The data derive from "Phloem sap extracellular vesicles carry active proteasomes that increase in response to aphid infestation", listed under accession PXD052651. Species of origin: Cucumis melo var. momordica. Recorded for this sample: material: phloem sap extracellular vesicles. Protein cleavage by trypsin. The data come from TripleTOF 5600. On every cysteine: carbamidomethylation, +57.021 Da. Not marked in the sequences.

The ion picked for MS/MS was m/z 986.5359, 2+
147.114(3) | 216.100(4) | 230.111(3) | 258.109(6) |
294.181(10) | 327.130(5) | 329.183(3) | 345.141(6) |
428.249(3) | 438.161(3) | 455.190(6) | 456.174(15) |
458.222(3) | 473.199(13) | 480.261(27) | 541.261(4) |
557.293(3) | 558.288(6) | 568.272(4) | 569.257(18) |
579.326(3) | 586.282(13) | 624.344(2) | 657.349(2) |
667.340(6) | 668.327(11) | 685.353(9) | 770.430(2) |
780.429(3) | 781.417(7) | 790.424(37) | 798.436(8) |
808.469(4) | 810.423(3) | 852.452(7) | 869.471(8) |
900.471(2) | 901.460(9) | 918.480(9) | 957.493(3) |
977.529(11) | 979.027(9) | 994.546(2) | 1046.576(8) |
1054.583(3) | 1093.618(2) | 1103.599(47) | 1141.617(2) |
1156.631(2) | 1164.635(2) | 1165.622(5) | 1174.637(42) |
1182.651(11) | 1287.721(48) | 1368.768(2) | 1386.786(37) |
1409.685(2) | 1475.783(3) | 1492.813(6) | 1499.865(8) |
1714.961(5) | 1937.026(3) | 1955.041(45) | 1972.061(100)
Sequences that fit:
1. QESQIVLAGKQPNVWFK [0.99]
Theoretical neutral mass: 1971.0578 Da
Intensity explained: 86%
Cleavages seen: 14 of 16
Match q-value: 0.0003
Observed mass: 1971.057 Da
Residues the ladder does not order: Q1-E2, P12-N13
Peak annotations: y1 at 147.114 | int. SQ at 216.100 | a2 at 230.111 | b2 at 258.109 | y2 at 294.181 | b3-H2O at 327.130 | int. SQI at 329.183 | b3 at 345.141 | int. SQIV at 428.249 | b4-H2O at 455.190 | b4-NH3 at 456.174 | int. ESQI at 458.222 | b4 at 473.199 | y3 at 480.261 | a5 at 558.288 | b5-H2O at 568.272 | b5-NH3 at 569.257 | y4 at 579.326 | b5 at 586.282 | b6-H2O at 667.340 | b6-NH3 at 668.327 | b6 at 685.353 | b7-H2O at 780.429 | b7-NH3 at 781.417 | y6 at 790.424 | b7 at 798.436 | b8-NH3 at 852.452 | b8 at 869.471 | y7-NH3 at 901.460 | y7 at 918.480 | precursor-H2O²⁺ at 977.529 | y8 at 1046.576 | b10 at 1054.583 | y9 at 1103.599 | b11-H2O at 1164.635 | b11-NH3 at 1165.622 | y10 at 1174.637 | b11 at 1182.651 | y11 at 1287.721 | y12 at 1386.786 | b14-NH3 at 1475.783 | b14 at 1492.813 | y13 at 1499.865 | y15 at 1714.961 | precursor at 1972.061